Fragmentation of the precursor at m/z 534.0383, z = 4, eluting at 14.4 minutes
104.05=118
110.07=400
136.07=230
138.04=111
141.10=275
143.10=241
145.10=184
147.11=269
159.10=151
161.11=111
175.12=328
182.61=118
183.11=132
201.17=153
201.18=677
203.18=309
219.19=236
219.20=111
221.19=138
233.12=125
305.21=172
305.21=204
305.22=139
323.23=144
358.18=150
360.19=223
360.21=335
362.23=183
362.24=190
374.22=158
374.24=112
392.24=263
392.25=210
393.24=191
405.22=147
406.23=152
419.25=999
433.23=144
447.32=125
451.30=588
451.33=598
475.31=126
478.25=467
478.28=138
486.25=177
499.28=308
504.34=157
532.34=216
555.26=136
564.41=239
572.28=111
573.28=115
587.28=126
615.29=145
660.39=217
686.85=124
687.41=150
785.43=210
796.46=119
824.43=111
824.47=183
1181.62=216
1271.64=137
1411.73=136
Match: (itraq8)-SPPTHPPYQEMIK(itraq8)
Probability correct: 90%
Modified residues: an iTRAQ 8-plex tag on the N-terminus and an iTRAQ 8-plex tag on K13
Theoretical neutral mass: 2132.1550 Da
Bonds covered: 5 of 12
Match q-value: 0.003
Residues the ladder does not order: P2-T4, P6-M11
Peak annotations: imm. M at 104.05, intact tag at 305.22, b1 at 392.25, y1 at 451.33, y2 at 564.41, b4 at 687.41, b5 at 824.47

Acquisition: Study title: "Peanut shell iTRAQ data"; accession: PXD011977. Species: Arachis hypogaea. Recorded for this sample: run type: fraction series; material: shell; extract: high-pH reversed-phase peptide fraction; itraq channels: mixed treatment conditions. The digest was prepared with trypsin. Spectrometer: TripleTOF 5600.